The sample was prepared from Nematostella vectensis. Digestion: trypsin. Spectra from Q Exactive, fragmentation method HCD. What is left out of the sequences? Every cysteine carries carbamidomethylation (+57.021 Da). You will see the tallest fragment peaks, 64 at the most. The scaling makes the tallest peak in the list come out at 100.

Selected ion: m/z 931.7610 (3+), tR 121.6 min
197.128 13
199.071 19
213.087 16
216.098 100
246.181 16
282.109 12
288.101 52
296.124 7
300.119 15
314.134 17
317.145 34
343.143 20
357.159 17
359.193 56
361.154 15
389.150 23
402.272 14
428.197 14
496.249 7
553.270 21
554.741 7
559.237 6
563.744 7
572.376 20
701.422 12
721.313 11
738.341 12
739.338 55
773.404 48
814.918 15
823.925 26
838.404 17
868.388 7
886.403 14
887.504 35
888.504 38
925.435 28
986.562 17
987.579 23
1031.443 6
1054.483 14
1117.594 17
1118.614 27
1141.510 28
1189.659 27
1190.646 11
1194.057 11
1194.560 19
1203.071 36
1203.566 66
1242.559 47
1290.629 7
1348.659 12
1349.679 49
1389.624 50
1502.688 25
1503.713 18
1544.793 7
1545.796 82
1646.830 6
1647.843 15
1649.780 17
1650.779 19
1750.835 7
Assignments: 288.101 [b2], 296.124 [internal TPD-H2O], 314.134 [internal TPD], 359.193 [y3], 361.154 [a3], 389.150 [b3], 496.249 [y4], 553.270 [y5], 739.338 [y7], 838.404 [y8], 925.435 [y9], 1054.483 [y10], 1141.510 [y11], 1194.057 [y22-H2O 2+], 1194.560 [y22-NH3 2+], 1203.071 [y22 2+], 1203.566 [y22 2+ isotope], 1242.559 [y12], 1389.624 [y13], 1649.780 [y15], 1650.779 [y15 isotope], 1750.835 [y16]
Shortlist: {"(ac)-MNTPDTLNNTFLFTSESVGEGHPDK": "99%"}
Mods: acetylation on the N-terminus; Calculated monoisotopic mass: 2792.2599 Da; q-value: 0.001; From protein: S-adenosylmethionine synthase (NEMVEDRAFT_v1g233095, A7SEP6); Residues: 1-25; Protein's organism: Nematostella vectensis; Neutral mass: 2792.261 Da; Order not shown by the fragments: M1-N2, P4-N9, F11-L12, G19-E20, P23-K25